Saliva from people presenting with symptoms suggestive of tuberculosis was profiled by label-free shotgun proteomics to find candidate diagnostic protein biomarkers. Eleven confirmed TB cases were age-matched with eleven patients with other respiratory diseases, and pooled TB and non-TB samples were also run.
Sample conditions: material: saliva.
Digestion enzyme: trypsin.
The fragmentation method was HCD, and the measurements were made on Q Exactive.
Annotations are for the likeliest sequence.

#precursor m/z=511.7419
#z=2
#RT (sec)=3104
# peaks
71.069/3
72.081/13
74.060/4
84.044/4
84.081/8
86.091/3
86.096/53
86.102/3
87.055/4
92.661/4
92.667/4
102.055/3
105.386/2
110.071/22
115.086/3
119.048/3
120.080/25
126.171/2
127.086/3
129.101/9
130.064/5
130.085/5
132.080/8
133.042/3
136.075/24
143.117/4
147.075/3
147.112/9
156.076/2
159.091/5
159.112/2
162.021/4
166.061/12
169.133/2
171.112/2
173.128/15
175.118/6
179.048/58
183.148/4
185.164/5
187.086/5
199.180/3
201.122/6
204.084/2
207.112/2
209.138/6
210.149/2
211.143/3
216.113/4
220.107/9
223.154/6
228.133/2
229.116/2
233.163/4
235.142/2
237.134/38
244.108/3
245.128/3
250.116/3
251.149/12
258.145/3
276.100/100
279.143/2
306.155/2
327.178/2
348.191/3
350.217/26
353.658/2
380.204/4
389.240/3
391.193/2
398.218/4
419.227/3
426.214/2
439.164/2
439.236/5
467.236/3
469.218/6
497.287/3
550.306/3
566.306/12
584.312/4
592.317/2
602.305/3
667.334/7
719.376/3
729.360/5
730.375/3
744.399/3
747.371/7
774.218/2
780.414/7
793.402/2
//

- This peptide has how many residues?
  It contains 8 residues.

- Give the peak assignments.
  - y1 +C(+57.02), 179.048
- y2 +P, 276.100
- y3 +Y, 439.164
- b2 +VH, 237.134
- b3 +L, 350.217
- b4 +F, 497.287
- b5 +S, 584.312
- b6 +Y, 747.371
- b5-H2O, 566.306
- b6-H2O, 729.360
- a2, 209.138
- int HL-CO, 223.154
- int HL, 251.149
- int LFS, 348.191
- int HLF, 398.218
- imm V, 72.081
- imm L/I, 86.096
- imm H, 110.071
- imm F, 120.080
- imm C(cam), 133.042
- imm Y, 136.075

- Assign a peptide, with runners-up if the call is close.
  VHLFSYPC(+57.02)
Confidence in the match: 0.99
Not ruled out: none in contention